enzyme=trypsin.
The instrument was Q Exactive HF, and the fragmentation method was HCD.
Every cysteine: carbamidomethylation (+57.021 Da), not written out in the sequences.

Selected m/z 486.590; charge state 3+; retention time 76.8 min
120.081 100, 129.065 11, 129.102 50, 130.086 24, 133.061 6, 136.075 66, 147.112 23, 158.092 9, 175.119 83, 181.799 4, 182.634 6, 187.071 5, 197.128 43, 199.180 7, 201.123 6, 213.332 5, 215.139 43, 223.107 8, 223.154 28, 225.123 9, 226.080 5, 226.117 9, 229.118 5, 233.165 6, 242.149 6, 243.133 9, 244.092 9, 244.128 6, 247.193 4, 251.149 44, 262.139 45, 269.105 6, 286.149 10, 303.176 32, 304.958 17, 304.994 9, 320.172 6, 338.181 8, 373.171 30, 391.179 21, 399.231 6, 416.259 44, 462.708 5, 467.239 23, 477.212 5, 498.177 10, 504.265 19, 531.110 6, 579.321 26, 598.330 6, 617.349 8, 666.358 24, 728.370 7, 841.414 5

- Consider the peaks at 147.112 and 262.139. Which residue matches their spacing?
  The gap amounts to 115.027; the matching residue is aspartate (D) at residue mass 115.027.

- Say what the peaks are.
  147.112 [y1 +K] | 262.139 [y2 +D] | 391.179 [y3 +E] | 504.265 [y4 +I] | 617.349 [y5 +L] | 251.149 [b2 +HL] | 338.181 [b3 +S] | 598.330 [b5 +FI] | 841.414 [b7 +DQ] | 129.102 [y1-H2O] | 130.086 [y1-NH3] | 244.128 [y2-H2O] | 373.171 [y3-H2O] | 320.172 [b3-H2O] | 467.239 [b4-H2O] | 223.154 [a2] | 201.123 [internal LS] | 215.139 [internal IE-CO] | 225.123 [internal IE-H2O] | 229.118 [internal ID] | 242.149 [internal QL] | 243.133 [internal IE] | 244.092 [internal DQ] | 120.081 [immonium F]

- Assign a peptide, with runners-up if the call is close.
  HLSFIDQLIEDK (99%)

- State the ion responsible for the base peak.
  mz=120.081; ion=immonium F; description=the immonium ion of phenylalanine